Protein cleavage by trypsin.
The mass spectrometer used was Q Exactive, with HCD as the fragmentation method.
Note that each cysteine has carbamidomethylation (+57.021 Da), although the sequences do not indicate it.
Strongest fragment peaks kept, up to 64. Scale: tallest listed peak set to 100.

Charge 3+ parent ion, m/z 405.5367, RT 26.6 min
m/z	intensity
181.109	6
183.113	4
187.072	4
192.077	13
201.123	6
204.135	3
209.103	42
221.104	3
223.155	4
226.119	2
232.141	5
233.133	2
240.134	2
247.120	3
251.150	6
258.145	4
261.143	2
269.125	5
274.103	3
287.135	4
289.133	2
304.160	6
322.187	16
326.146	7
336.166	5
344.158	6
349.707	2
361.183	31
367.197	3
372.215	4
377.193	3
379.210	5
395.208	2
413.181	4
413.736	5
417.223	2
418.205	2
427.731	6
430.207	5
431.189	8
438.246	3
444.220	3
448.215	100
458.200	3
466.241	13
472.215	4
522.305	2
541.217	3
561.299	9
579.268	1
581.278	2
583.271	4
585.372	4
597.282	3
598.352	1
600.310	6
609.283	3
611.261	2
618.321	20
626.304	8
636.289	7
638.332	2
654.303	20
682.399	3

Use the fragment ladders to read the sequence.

The neutral mass of the precursor (m/z 405.5367, 3+) is 1213.588 Da.

With water plus a proton (19.018) as the starting point, the y ladder from the C-terminus reads:
y2 304.160: +285.142 = a gap that may be E + R, or V + W (this step gives no order)
y3 361.183: +57.023 = G
y4 448.215: +87.032 = S
y5 561.299: +113.084 = L/I
y6 618.321: +57.022 = G
End of the y ladder to MH+: 596.27 = an unassigned stretch

From a start of one proton (1.007), the b ions read from the N-terminal end:
b2 209.103: +208.096 = a gap that may be A + H (this step gives no order)
b3 322.187: +113.084 = L/I
b4 379.210: +57.023 = G
b5 466.241: +87.031 = S
b6 597.282: +131.041 = M
b7 654.303: +57.021 = G

That gives [gap 208.096]LGSMGLSG[gap 285.142]; these steps do not settle the rest. Leu and Ile weigh the same, so both are written L.

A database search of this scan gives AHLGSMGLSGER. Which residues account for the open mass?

208.096 = AH (calculated 208.096)
285.142 = ER (calculated 285.144)
Calculated mass 1213.587 Da; observed 1213.588 Da.

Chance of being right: 99%
Matched peaks: 304.160 = y(2) | 361.183 = y(3) | 448.215 = y(4) | 561.299 = y(5) | 618.321 = y(6) | 209.103 = b(2) | 322.187 = b(3) | 379.210 = b(4) | 466.241 = b(5) | 597.282 = b(6) | 654.303 = b(7) | 287.135 = y(2)-NH3 | 344.158 = y(3)-NH3 | 430.207 = y(4)-H2O | 431.189 = y(4)-NH3 | 600.310 = y(6)-H2O | 579.268 = b(6)-H2O | 636.289 = b(7)-H2O | 181.109 = a(2) | 438.246 = a(5) | 626.304 = a(7) | 183.113 = internal-LS-H2O | 187.072 = internal-GE | 201.123 = internal-LS | 223.155 = internal-HL-CO | 240.134 = internal-LGS-H2O | 251.150 = internal-HL | 258.145 = internal-LGS | 274.103 = internal-SGE